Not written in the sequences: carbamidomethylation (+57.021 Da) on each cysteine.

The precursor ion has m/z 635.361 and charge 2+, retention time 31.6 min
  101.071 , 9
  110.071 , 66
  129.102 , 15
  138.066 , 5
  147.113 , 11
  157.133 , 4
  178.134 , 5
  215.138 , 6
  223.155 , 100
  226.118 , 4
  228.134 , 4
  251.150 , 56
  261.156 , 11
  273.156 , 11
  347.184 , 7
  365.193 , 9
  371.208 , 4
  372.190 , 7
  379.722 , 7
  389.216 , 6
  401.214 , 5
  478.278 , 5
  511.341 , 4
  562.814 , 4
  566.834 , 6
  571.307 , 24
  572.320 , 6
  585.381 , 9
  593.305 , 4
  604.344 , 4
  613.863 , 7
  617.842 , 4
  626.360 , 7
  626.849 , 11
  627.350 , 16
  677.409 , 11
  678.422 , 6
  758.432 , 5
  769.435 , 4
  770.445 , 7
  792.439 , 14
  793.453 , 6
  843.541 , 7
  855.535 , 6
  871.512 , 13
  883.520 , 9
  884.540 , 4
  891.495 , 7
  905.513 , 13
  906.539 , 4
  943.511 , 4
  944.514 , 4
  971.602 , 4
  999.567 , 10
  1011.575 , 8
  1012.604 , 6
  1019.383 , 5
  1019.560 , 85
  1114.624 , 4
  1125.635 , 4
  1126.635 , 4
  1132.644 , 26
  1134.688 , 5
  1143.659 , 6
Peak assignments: imm. Q at 101.07, imm. H at 110.07, y1-H2O at 129.10, y1 at 147.11, a2 at 223.16, IN internal at 228.13, b2 at 251.15, b3-H2O at 347.18, b3 at 365.19, b4 at 478.28, y9++ at 566.83, b5 at 593.31, prec-H2O++ at 626.36, prec-NH3++ at 626.85, y5 at 677.41, y6 at 792.44, y7 at 905.51, y8 at 1019.56, y9-H2O at 1114.62, y9 at 1132.64
Proposed peptides:
  HINIDQFVRK, 90%
Share of listed intensity explained: 61%; Backbone bonds with an ion: 6 of 9

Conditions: Biological source: Homo sapiens. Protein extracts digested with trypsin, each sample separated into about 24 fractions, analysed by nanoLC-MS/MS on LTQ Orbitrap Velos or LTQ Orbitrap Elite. The protease used was trypsin. Precursors were fragmented using HCD.